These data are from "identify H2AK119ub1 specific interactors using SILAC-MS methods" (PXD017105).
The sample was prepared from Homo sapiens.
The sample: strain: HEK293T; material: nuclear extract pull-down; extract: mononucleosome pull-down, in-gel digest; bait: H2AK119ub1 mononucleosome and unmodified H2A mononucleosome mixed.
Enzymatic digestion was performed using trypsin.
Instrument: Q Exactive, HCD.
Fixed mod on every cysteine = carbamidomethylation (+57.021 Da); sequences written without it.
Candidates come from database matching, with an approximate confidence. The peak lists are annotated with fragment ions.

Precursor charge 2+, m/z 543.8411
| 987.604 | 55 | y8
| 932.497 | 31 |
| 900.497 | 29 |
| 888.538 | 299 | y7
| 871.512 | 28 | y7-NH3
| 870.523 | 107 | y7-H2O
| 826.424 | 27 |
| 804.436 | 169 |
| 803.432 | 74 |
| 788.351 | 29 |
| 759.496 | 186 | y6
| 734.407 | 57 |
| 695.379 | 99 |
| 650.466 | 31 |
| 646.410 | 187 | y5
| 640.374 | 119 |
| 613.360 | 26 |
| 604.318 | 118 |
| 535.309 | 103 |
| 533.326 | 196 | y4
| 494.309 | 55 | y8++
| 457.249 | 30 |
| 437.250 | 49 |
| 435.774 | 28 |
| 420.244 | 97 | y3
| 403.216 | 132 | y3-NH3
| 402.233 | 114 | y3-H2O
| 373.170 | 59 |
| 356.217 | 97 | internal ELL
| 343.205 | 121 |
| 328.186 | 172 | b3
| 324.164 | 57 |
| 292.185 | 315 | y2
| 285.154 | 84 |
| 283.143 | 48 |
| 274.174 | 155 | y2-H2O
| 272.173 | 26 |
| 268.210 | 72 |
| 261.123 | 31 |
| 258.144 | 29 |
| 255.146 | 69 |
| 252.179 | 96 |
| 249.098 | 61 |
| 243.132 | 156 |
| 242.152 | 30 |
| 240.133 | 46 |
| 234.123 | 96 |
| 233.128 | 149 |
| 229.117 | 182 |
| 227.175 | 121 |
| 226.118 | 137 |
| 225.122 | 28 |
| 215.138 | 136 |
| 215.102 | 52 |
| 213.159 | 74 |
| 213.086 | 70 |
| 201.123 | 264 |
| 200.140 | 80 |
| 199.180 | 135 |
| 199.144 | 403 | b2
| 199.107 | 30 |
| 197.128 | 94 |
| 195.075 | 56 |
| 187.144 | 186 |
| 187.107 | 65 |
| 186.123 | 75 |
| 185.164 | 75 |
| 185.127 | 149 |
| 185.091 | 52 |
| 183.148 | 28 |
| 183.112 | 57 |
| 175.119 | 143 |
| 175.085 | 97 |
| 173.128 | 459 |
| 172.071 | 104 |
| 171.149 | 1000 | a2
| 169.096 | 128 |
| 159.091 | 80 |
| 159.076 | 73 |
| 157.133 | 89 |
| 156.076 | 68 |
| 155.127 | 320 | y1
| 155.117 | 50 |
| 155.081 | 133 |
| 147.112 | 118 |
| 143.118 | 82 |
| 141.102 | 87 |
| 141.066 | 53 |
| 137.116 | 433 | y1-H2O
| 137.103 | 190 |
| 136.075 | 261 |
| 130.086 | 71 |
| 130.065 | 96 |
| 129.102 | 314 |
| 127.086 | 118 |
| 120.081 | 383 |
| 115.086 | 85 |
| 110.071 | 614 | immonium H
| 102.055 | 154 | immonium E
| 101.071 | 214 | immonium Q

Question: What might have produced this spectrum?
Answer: VVELLLQHK[Label:13C(6)15N(2)]
Confidence in the match: 99%

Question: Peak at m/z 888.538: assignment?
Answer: You are looking at y7 at m/z 888.538, which corresponds to the last 7 residues (ELLLQHK), charge 1+.

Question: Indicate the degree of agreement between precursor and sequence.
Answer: Theoretical m/z 543.8417; mass error -1.1 ppm.